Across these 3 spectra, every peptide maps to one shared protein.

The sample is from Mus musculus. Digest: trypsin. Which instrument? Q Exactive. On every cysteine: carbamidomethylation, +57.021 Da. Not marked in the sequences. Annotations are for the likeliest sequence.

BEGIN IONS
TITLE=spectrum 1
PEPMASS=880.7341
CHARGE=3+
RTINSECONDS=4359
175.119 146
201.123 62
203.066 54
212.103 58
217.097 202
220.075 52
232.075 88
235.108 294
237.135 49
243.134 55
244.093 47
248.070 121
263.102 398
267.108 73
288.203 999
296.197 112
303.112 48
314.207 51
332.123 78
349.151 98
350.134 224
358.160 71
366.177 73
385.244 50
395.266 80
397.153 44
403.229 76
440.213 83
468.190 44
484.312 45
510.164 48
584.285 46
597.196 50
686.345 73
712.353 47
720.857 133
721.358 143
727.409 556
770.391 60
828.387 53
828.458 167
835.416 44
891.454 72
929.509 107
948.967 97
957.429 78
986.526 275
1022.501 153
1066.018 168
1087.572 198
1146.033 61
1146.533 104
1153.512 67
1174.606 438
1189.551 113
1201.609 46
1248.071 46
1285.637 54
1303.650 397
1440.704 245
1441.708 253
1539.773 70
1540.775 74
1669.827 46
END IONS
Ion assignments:
m/z 175.119: y(1) +R
m/z 288.203: y(2) +I
m/z 403.229: y(3) +D
m/z 727.409: y(6) +PNI
m/z 828.458: y(7) +T
m/z 929.509: y(8) +T
m/z 986.526: y(9) +G
m/z 1087.572: y(10) +T
m/z 1174.606: y(11) +S
m/z 1303.650: y(12) +E
m/z 1440.704: y(13) +H
m/z 720.857: y(13)++
m/z 1539.773: y(14) +V
m/z 770.391: y(14)++
m/z 891.454: y(16)++ +LE
m/z 948.967: y(17)++ +D
m/z 1022.501: y(18)++ +F
m/z 1066.018: y(19)++ +S
m/z 1146.033: y(20)++ +C
m/z 1189.551: y(21)++ +S
m/z 263.102: b(2) +FD
m/z 350.134: b(3) +S
m/z 510.164: b(4) +C
m/z 597.196: b(5) +S
m/z 1285.637: y(12)-H2O
m/z 332.123: b(3)-H2O
m/z 235.108: a(2)
m/z 203.066: int. DS
m/z 212.103: int. PN
m/z 220.075: int. SC-CO
m/z 237.135: int. VH
m/z 243.134: int. LE
m/z 248.070: int. SC
m/z 267.108: int. HE
m/z 358.160: int. DLE
m/z 366.177: int. EVH
m/z 440.213: int. PNID
m/z 721.358: y(13)++ M+1
m/z 1146.533: y(20)++ M+1
m/z 1441.708: y(13) M+1
m/z 1540.775: y(14) M+1
Peptide: FDSCSFDLEVHESTGTTPNIDIR (99%)

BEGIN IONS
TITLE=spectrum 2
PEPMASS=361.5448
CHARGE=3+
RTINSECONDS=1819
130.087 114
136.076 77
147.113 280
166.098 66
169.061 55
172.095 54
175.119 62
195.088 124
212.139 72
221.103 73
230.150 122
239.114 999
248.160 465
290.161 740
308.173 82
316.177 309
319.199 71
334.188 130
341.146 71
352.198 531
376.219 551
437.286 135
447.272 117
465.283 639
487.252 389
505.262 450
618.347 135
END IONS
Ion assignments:
m/z 147.113: y(1) +K
m/z 248.160: y(2) +T
m/z 319.199: y(3) +A
m/z 376.219: y(4) +G
m/z 505.262: y(5) +E
m/z 618.347: y(6) +I
m/z 239.114: b(2) +HT
m/z 352.198: b(3) +L
m/z 465.283: b(4) +I
m/z 130.087: y(1)-NH3
m/z 230.150: y(2)-H2O
m/z 487.252: y(5)-H2O
m/z 221.103: b(2)-H2O
m/z 334.188: b(3)-H2O
m/z 447.272: b(4)-H2O
m/z 437.286: a(4)
Peptide: HTLIIEGATK (99%)

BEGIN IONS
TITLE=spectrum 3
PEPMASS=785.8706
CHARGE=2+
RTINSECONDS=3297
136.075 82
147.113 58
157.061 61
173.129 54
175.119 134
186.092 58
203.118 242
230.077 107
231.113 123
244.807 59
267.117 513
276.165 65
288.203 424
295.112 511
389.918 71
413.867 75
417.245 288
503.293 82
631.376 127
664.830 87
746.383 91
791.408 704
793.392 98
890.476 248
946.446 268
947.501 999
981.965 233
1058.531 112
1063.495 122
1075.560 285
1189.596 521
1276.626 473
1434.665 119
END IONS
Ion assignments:
m/z 175.119: y(1) +R
m/z 288.203: y(2) +I
m/z 417.245: y(3) +E
m/z 631.376: y(5) +TL
m/z 791.408: y(6) +C
m/z 890.476: y(7) +V
m/z 947.501: y(8) +G
m/z 1075.560: y(9) +Q
m/z 1189.596: y(10) +N
m/z 1276.626: y(11) +S
m/z 295.112: b(2) +M(+15.99)F
m/z 1058.531: y(9)-NH3
m/z 231.113: b(2)-CH4SO
m/z 267.117: a(2)
Peptide: M(+15.99)FSNQGVCTLEIR (99%)

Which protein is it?
Myosin-binding protein C, slow-type (Mybpc1, A0A571BEN1).

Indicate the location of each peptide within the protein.
FDSCSFDLEVHESTGTTPNIDIR (137-159), HTLIIEGATK (385-394), MFSNQGVCTLEIR (1064-1076).

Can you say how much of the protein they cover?
Of 1139 residues, they cover 46 (4%).